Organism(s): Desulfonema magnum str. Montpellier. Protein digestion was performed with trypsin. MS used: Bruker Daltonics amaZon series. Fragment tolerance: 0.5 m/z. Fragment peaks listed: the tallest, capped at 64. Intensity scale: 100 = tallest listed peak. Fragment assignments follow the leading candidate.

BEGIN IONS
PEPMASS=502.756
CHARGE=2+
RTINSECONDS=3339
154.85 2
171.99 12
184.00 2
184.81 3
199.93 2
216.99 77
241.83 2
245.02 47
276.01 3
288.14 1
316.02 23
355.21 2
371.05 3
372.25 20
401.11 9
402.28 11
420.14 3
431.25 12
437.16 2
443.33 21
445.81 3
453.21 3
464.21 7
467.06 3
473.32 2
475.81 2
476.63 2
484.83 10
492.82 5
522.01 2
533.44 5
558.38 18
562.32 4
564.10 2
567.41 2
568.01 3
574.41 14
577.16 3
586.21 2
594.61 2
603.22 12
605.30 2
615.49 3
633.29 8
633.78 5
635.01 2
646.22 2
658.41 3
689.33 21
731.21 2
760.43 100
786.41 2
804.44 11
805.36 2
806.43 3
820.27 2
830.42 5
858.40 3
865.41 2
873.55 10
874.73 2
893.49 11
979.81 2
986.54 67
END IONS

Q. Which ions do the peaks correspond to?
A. 372.25 [y4], 443.33 [y5 +A], 574.41 [y6 +M], 689.33 [y7 +D], 760.43 [y8 +A], 873.55 [y9 +I], 245.02 [b2 +MI], 316.02 [b3 +A], 431.25 [b4 +D], 562.32 [b5 +M], 633.29 [b6 +A], 858.40 [b9 +PGA], 216.99 [a2], 605.30 [a6], 830.42 [a9], 874.73 [y9 13C]

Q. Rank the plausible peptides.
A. MIADMAPGAK (0.99)

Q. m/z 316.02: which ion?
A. mz=316.02; ion=b3; description=the first 3 residues (MIA), charge 1+

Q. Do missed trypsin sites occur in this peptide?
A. None were missed.

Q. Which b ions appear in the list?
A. b2, b3, b4, b5, b6 and b9.

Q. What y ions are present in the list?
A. y4, y5, y6, y7, y8 and y9.